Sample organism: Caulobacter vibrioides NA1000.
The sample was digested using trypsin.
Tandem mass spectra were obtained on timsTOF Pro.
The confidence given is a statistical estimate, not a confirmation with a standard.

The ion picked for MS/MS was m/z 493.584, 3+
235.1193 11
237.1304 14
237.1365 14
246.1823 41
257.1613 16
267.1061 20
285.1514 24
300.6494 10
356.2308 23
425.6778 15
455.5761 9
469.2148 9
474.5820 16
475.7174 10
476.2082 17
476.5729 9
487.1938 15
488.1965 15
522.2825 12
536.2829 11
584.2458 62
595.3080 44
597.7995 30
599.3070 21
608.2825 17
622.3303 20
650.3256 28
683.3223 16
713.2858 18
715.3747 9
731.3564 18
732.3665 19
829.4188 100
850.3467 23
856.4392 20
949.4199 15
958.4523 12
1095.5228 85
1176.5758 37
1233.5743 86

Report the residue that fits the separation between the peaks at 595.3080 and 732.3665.
Peak-to-peak difference 137.0585; matches histidine (H), residue mass 137.0589.

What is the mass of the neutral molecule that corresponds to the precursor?
1477.730 Da, found by subtracting 1.00728 from the m/z and multiplying the difference by 3.

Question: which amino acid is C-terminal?
K, lysine.

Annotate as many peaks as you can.
235.1193 = PH internal, 237.1365 = VH internal, 246.1823 = y_2+, 257.1613 = a_4+, 267.1061 = HE internal, 285.1514 = b_4+, 487.1938 = HSFD internal, 584.2458 = PHSFD internal, 595.3080 = y_5+, 597.7995 = y_10++, 608.2825 = b_12-H2O++, 622.3303 = a_7+, 650.3256 = b_7+, 732.3665 = y_6+, 829.4188 = y_7+, 958.4523 = y_8+, 1095.5228 = y_9+, 1176.5758 = y_10-H2O+, 1233.5743 = b_12+

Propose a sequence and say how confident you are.
GGGIVHEPHSFDVK
Confidence: 99%